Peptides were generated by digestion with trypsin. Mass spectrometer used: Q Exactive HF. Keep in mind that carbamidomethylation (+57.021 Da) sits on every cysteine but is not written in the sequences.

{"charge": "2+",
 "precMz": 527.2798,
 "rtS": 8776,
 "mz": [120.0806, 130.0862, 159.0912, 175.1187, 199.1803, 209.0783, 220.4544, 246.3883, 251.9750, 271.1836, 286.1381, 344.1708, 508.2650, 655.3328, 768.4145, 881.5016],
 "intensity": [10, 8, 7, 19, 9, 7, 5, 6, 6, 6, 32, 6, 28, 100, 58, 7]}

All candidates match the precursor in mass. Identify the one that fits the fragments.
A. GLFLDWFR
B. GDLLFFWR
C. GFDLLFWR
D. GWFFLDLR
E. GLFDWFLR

Candidate B. Matched ions (b and y): 2 for A, 6 for B, 2 for C, 1 for D and 1 for E.

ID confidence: confident, 99%
Assigned peaks: 175.1187: y1 +R; 508.2650: y3 +FW; 655.3328: y4 +F; 768.4145: y5 +L; 881.5016: y6 +L; 286.1381: b3 +GDL; 344.1708: y2-NH3; 120.0806: immonium F; 159.0912: immonium W